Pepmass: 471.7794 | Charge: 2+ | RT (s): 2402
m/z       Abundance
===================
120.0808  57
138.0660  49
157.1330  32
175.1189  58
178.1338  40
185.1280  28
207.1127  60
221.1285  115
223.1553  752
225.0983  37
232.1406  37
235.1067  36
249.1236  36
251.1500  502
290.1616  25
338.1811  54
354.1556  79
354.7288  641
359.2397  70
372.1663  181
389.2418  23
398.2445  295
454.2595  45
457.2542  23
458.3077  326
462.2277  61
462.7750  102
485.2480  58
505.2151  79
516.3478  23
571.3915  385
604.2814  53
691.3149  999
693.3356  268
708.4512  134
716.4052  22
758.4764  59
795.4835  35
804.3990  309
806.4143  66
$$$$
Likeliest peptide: FSHIVAIR
How sure: 99%
Other candidates: n/a
Mods: none | Intensity explained: 63% | Backbone bonds with an ion: 6 of 7 | Source protein: Peptidyl-prolyl cis-trans isomerase cyp8 (cyp8, Q09928) | Protein's organism: Schizosaccharomyces pombe | Stretches of unproven order: A6-I7
Fragment annotation: y1 at 175.1189 | y3 at 359.2397 | y4 at 458.3077 | y5 at 571.3915 | y6 at 708.4512 | y6²⁺ at 354.7288 | y7 at 795.4835 | y7²⁺ at 398.2445 | b2 at 235.1067 | b3 at 372.1663 | b4 at 485.2480 | y7-H2O²⁺ at 389.2418 | b3-H2O at 354.1556 | a2 at 207.1127 | a4 at 457.2542 | precursor-H2O²⁺ at 462.7750 | internal-AI-CO at 157.1330 | internal-AI at 185.1280 | internal-HI-CO at 223.1553 | internal-SH at 225.0983 | internal-HI at 251.1500 | internal-SHI at 338.1811 | F immonium at 120.0808

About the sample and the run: The sample was taken from Schizosaccharomyces pombe. Experimental condition: strain: h- cwf28-TAP::KanMX4; genotype: Cwf28 C-terminally TAP-tagged; material: tandem affinity purification eluate from cells; treatment: bait: Cwf28-TAP; medium: YE + 5S, 32 °C; extract: tandem affinity purification, tryptic digest. Cleaved with trypsin. The instrument in this experiment was LTQ Orbitrap Elite; ions were fragmented by HCD.